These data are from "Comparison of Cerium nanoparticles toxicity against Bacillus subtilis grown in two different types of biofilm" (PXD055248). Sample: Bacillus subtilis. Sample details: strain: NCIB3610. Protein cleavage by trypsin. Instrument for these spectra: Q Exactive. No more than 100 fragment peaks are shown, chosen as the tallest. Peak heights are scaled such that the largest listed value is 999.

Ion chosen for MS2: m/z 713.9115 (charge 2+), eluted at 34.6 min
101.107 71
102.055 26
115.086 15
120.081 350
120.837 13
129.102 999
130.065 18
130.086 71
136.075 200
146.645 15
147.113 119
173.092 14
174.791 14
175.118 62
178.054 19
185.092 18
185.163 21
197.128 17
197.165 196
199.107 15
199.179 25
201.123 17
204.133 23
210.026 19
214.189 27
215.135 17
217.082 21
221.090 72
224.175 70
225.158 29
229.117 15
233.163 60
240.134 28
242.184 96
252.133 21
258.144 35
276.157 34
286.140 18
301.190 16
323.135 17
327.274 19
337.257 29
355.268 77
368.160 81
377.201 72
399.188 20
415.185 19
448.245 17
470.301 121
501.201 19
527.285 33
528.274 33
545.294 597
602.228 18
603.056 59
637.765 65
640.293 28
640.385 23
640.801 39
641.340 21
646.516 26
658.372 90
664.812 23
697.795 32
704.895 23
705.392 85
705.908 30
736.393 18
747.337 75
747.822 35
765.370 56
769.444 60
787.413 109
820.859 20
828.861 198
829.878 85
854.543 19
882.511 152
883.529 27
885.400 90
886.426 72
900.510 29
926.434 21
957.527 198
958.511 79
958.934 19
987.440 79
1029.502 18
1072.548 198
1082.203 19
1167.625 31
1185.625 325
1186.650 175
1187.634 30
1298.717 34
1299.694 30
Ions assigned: 147.113 -> y1+; 276.157 -> y2+; 377.201 -> y3+; 448.245 -> y4+; 545.294 -> y5+; 658.372 -> y6+; 787.413 -> y7+; 900.510 -> y8+; 957.527 -> y9+; 1072.548 -> y10+; 1185.625 -> y11+; 1298.717 -> y12+; 242.184 -> b2+; 355.268 -> b3+; 470.301 -> b4+; 769.444 -> b7+; 129.102 -> y1-H2O+; 130.086 -> y1-NH3+; 258.144 -> y2-H2O+; 527.285 -> y5-H2O+; 528.274 -> y5-NH3+; 641.340 -> y6-NH3+; 1167.625 -> y11-H2O+; 224.175 -> b2-H2O+; 225.158 -> b2-NH3+; 337.257 -> b3-H2O+; 101.107 -> a1+; 214.189 -> a2+; 327.274 -> a3+; 704.895 -> p-H2O++; 705.392 -> p-NH3++; 286.140 -> IDG internal; 399.188 -> PATE internal; 415.185 -> DGLE internal; 102.055 -> imm(E)
Top candidate: KIIDGLEIPATEK 0.99
Calculated mass: 1425.8079 Da
Mass error: +0.4 ppm
Share of listed intensity explained: 55%
Source protein: ABC transporter guanosine-binding protein NupN (nupN, O05252)
Taxon: Bacillus subtilis
Stretches of unproven order: none